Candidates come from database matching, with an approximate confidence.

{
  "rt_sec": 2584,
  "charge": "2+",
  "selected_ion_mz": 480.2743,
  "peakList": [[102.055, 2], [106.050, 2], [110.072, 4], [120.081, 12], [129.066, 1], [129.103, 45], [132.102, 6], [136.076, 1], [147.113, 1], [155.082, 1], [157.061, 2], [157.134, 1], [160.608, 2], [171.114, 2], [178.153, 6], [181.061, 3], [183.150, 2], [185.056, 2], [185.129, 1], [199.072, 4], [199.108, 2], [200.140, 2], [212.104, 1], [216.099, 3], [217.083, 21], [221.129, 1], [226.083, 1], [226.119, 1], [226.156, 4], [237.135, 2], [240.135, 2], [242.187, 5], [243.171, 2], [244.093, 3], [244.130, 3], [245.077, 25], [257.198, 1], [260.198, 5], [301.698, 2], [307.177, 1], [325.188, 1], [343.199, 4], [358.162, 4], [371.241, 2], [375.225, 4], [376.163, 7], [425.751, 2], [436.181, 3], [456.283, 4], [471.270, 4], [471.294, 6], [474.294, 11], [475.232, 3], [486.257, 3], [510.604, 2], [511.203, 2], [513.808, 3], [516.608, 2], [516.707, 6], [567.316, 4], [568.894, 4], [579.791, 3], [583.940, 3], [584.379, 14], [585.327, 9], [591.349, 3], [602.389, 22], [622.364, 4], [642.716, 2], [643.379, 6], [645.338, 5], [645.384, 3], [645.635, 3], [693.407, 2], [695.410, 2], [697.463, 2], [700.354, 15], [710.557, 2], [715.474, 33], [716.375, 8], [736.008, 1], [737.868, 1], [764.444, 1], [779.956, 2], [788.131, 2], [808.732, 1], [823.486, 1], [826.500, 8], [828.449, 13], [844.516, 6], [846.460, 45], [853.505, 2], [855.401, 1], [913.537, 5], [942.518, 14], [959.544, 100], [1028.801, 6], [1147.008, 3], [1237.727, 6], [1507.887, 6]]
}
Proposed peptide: DELKVDKI, probability 99%
PTMs: none; Theoretical neutral mass: 958.5335 Da; Error: +0.6 ppm; Bonds covered: 7 of 7; Taxon: Homo sapiens; Neutral mass: 958.534 Da; Order taken from the database: none
Assignments: 102.055 (imm E), 132.102 (y1), 217.083 (a2), 242.187 (y2-18), 243.171 (y2-17), 245.077 (b2), 260.198 (y2), 301.698 (y5^2+), 343.199 (int. KVD), 358.162 (b3), 375.225 (y3), 456.283 (y4-18), 471.270 (precursor-18^2+), 471.294 (int. KVDK), 474.294 (y4), 486.257 (b4), 567.316 (b5-18), 584.379 (y5-18), 585.327 (b5), 602.389 (y5), 697.463 (y6-18), 700.354 (b6), 715.474 (y6), 826.500 (y7-18), 828.449 (b7), 844.516 (y7), 959.544 (precursor)

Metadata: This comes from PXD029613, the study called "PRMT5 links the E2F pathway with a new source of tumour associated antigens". Sample: Homo sapiens. Experimental condition: strain: HCT116; material: colon cancer cells. These are peptides measured without any protease digest. Note that the instrument was Orbitrap Fusion Lumos.